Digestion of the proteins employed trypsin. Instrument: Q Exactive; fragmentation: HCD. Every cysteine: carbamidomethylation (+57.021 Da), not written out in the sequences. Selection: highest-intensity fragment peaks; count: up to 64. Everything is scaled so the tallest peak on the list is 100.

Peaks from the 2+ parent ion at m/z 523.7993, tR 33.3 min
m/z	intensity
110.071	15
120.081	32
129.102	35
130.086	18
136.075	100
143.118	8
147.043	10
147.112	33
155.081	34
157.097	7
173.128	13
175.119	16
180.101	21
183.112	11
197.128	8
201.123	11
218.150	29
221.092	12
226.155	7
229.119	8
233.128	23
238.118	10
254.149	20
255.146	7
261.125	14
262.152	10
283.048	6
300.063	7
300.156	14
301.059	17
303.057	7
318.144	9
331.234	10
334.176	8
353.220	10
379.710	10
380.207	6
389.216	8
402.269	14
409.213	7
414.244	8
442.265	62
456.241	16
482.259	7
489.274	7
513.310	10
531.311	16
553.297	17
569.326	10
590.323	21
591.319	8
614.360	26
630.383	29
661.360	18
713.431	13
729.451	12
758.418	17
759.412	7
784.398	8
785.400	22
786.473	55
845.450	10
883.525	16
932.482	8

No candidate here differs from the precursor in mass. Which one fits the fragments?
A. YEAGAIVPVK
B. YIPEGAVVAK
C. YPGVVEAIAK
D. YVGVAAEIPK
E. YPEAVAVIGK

Option C: YPGVVEAIAK. The number of matched b and y ions is 3 for A, 4 for B, 12 for C, 3 for D and 5 for E.

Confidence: confident, 99%
Peaks accounted for: 136.075 imm(Y) | 442.265 y9²⁺ | 786.473 y8 | 129.102 y1-H2O | 155.081 int(PG) | 147.112 y1 | 630.383 y6 | 218.150 y2 | 233.128 a2 | 254.149 int(PGV) | 130.086 y1-NH3 | 553.297 int(PGVVEA) | 531.311 y5 | 883.525 y9 | 261.125 b2 | 300.156 int(VEA) | 402.269 y4 | 729.451 y7 | 201.123 y2-NH3 | 331.234 y3 | 353.220 int(PGVV) | 318.144 b3 | 229.119 int(VE) | 482.259 int(PGVVE) | 157.097 int(GV)